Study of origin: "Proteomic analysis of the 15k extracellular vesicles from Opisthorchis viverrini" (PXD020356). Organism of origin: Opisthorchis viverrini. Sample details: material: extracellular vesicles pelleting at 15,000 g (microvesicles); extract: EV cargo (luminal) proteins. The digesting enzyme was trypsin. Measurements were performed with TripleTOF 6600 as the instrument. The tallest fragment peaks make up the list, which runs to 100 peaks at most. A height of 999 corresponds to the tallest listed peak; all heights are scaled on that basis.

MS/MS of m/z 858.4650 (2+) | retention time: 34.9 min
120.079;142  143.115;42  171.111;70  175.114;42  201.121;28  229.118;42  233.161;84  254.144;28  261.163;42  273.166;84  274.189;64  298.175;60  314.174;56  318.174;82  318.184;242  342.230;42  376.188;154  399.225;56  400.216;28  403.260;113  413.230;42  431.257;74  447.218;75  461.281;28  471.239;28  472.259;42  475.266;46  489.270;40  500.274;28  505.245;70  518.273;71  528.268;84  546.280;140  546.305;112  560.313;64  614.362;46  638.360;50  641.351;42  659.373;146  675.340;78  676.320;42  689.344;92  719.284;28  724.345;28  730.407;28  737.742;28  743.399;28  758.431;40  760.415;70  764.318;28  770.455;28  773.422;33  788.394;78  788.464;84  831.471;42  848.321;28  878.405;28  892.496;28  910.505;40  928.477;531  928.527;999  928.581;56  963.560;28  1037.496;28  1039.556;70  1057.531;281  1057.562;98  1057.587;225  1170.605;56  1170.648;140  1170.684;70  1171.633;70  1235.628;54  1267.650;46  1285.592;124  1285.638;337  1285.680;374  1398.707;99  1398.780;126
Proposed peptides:
#1 AVFIDLEPTVIDEVR - secure, 99%
Mods: none | Formula: C78H126N18O25 | Monoisotopic mass: 1714.9142 Da | Precursor error: +0.8 ppm | Matched intensity: 40% | Bond coverage: 9 of 14 | Residues whose order the peaks leave open: A1-V2, V10-E13, V14-R15
Ions assigned:
immonium F	120.079
b2	171.111
y2	274.189
b3	318.184
internal FID	376.188
b4	431.257
b5	546.305
b6	659.373
y6	730.407
y13++	773.422
y7	831.471
y8-H2O	910.505
y8	928.527
y9-H2O	1039.556
y9	1057.562
y10	1170.648
y11-H2O	1267.650
y11	1285.680
y12	1398.780